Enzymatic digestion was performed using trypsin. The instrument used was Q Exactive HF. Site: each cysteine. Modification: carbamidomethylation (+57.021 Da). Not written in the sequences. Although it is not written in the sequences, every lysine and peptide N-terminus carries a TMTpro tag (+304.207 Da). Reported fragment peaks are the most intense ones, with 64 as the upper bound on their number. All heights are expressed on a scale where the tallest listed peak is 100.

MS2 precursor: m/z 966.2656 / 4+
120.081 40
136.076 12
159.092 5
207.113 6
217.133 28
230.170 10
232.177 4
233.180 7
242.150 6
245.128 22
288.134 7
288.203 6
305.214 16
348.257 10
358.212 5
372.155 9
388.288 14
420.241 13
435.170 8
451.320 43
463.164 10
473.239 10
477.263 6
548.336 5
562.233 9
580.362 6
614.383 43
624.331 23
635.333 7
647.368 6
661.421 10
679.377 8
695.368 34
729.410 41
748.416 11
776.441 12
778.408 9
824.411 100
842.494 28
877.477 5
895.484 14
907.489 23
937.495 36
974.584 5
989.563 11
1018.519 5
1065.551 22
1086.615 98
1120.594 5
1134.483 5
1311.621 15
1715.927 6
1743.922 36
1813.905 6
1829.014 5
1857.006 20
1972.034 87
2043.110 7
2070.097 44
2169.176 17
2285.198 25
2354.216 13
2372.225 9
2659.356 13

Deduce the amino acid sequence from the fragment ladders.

In neutral form, the 4+ precursor at m/z 966.2656 has a mass of 3861.033 Da.

y ladder, read from the C-terminal end, beginning with water plus a proton (19.018):
y1 451.320: +432.302 = K(+304.21)
y2 614.383: +163.063 = Y
y3 729.410: +115.027 = D
y4 842.494: +113.084 = L/I
y5 989.563: +147.069 = F
y6 1086.615: +97.052 = P
Between the last y ion and the whole peptide (MH+): 2775.43 = residues left unassigned

In the b series, reading runs from the N-terminus and begins at a proton (1.007):
b1 420.241: +419.234 = D with the terminal +304.21
b2 477.263: +57.022 = G
b3 624.331: +147.068 = F
b4 695.368: +71.037 = A
b5 824.411: +129.043 = E
b6 937.495: +113.084 = L/I
b7 1065.551: +128.056 = Q
b9 1311.621: +246.070 = a mass that would fit D + M
b10 1743.922: +432.301 = K(+304.21)
b11 1857.006: +113.084 = L/I
b12 1972.034: +115.028 = D
b 2285.198: +313.164 = residues left unassigned
b 2372.225: +87.027 = S

Given the precursor mass, the b ion at 2372.225 and the y ion at 1086.615 break bonds that are 404.21 apart: residues left unassigned

Together the steps give DGFAELQ<gap 246.070>KLD<gap 313.164>S<gap 404.21>PFLDYK, with each open stretch written as its mass. Leu and Ile weigh the same, so both are written L.

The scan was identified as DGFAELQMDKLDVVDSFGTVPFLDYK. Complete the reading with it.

Gap 246.070 -> MD (246.067)
Gap 313.164 -> VVD (313.164)
Gap 404.21 -> FGTV (404.206)
The peptide's calculated mass is 3861.037 Da.

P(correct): 0.99
Fragment ions: 824.411 -> b5, 1086.615 -> y6, 1972.034 -> b12, 614.383 -> y2, 451.320 -> y1, 729.410 -> y3, 120.081 -> imm(F), 937.495 -> b6, 1743.922 -> b10, 695.368 -> b4, 842.494 -> y4, 217.133 -> internal-PF-CO, 2285.198 -> b15, 624.331 -> b3, 1065.551 -> b7, 245.128 -> internal-PF, 1857.006 -> b11, 305.214 -> whole tag, 1311.621 -> b9, 2354.216 -> b16-H2O, 420.241 -> b1, 2659.356 -> b19-H2O, 136.076 -> imm(Y), 989.563 -> y5, 473.239 -> internal-PFLD, 661.421 -> internal-DKL, 2372.225 -> b16, 679.377 -> internal-MDK, 242.150 -> internal-LQ, 477.263 -> b2, 1715.927 -> a10, 358.212 -> internal-PFL, 1829.014 -> a11, 548.336 -> internal-DK